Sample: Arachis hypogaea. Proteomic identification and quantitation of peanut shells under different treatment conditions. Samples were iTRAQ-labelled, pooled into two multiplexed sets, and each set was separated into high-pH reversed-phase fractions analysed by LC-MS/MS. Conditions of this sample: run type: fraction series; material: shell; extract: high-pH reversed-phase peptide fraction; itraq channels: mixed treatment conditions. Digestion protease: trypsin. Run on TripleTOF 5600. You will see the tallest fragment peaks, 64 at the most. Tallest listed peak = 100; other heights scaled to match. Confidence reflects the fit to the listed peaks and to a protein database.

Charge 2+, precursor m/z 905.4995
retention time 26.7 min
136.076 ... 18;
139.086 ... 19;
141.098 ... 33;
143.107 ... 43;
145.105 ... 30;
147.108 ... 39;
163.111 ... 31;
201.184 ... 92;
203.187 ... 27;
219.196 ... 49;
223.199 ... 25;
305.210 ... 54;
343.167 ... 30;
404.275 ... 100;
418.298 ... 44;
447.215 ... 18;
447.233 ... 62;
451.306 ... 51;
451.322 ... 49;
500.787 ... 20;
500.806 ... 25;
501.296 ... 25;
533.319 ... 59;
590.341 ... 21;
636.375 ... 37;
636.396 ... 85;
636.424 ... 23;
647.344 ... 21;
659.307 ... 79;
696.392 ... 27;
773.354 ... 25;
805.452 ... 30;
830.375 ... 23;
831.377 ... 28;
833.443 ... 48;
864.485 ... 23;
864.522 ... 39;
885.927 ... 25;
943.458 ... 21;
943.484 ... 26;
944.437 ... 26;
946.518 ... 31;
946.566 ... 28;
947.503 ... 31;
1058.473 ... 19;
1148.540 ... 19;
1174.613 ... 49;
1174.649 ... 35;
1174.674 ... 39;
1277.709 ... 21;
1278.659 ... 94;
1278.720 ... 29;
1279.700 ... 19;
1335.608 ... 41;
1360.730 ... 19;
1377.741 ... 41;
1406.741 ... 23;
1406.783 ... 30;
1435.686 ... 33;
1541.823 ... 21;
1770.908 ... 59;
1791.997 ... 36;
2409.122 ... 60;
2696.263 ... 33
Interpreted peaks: y(1) +K[+304.2054] (451.322), y(3) +GQ (636.396), y(5) +LD (864.522), y(9) (1277.709), y(10) +E (1406.741), b(1) +[+304.2054]-V (404.275), b(2) +E (533.319), b(3) +G (590.341), b(4) +G (647.344), b(5) +W (833.443), b(6) +I (946.518), b(8) +LD (1174.649), a(5) (805.452), tag ion (305.210), y(9) iso1 (1278.720)
Best candidate: [+304.2054]-VEGGWILDGQK[+304.2054]
Probability correct: 0.99
Modifications: an iTRAQ 8-plex tag on the N-terminus and an iTRAQ 8-plex tag on K11; Mass error: -22.2 ppm; Intensity explained: 27%; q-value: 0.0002; Order taken from the database: L7-D8, G9-Q10